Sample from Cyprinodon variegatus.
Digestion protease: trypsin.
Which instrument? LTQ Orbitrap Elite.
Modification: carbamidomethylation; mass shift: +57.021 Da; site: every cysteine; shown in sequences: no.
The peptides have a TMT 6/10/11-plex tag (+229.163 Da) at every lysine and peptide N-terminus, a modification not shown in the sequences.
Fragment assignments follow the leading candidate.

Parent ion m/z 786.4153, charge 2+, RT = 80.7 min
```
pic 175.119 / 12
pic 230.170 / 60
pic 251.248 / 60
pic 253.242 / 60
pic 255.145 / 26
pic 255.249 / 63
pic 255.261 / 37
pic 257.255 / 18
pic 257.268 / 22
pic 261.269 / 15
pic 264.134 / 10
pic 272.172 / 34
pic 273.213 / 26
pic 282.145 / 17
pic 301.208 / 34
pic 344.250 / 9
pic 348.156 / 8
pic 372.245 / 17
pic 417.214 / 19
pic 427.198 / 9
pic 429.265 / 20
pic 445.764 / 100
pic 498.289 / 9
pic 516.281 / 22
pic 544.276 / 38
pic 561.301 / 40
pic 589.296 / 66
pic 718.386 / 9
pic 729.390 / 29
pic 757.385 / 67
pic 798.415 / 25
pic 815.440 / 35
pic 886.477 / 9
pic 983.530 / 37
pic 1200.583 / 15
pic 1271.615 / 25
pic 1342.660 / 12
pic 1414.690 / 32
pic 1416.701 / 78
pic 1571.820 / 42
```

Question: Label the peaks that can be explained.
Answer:
757.385	b6
589.296	b4
230.170	whole tag
1571.820	precursor
561.301	a4
544.276	int(PPSYV)
983.530	y9
815.440	y7
301.208	b1
272.172	y2
729.390	a6
273.213	a1
255.145	y2-NH3
1271.615	y12
798.415	y7-NH3
429.265	b3
372.245	b2
282.145	int(PPS)
1200.583	y11
175.119	y1
264.134	int(PPS-H2O)
886.477	y8
344.250	a2
718.386	y6
348.156	int(PSY)

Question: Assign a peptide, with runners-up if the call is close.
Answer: AAGCPAPPSYVPR
Conf.: 99%

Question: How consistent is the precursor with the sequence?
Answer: From the calculated m/z, 786.4137, an error of +2.0 ppm follows.